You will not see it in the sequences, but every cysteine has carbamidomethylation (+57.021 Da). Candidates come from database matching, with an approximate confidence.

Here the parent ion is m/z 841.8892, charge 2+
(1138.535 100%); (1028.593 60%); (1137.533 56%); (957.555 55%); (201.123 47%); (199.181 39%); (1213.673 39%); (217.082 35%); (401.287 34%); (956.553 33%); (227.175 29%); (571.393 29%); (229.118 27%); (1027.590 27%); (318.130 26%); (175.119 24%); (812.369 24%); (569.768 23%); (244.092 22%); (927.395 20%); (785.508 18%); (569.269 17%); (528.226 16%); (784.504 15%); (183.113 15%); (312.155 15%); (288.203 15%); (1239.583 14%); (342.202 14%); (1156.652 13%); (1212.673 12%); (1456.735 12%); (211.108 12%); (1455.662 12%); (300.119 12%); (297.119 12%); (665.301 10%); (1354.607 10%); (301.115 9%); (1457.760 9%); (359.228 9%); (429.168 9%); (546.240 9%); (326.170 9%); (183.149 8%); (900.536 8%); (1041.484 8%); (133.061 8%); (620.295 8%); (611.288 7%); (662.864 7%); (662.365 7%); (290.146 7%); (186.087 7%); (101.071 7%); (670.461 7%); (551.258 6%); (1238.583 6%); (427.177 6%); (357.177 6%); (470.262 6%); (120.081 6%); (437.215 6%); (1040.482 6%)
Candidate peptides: {"EVTDTPLDFNNFRD": "99%"}
PTMs: none; Calculated mass: 1681.7584 Da; Precursor mass error: +3.2 ppm; Organism: Burkholderia thailandensis; Order not fixed by the main ion series: E1-V2, T3-D4, R13-D14
Matched peaks:
120.08,F immonium
201.12,a2
211.11,b2-H2O
229.12,b2
290.15,y2
300.12,int(TDT-H2O)
312.16,b3-H2O
318.13,int(TDT)
326.17,int(PLD)
437.22,y3
528.23,b5-H2O
546.24,b5
551.26,y4
569.27,y9++
569.77,y9++ isotope
665.30,y5
812.37,y6
927.40,y7
1040.48,y8
1137.53,y9
1238.58,y10

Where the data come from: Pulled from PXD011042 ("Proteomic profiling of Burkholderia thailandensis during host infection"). Species listed for the study: Homo sapiens and Burkholderia thailandensis. The study applies BONCAT labelling (azidonorleucine incorporated through an engineered methionyl-tRNA synthetase, then biotin click chemistry and streptavidin enrichment) to Burkholderia thailandensis. It profiles the bacterial proteome during infection of A549 human lung epithelial cells and compares it with bacterial monoculture in LB. Input lysates and enriched eluates were analysed, with three biological replicates per condition for the quantitative comparison. Conditions of this sample: extract: total lysate (input); fraction: gel band 9. Cleavage enzyme: trypsin. Tandem mass spectra were obtained on Q Exactive.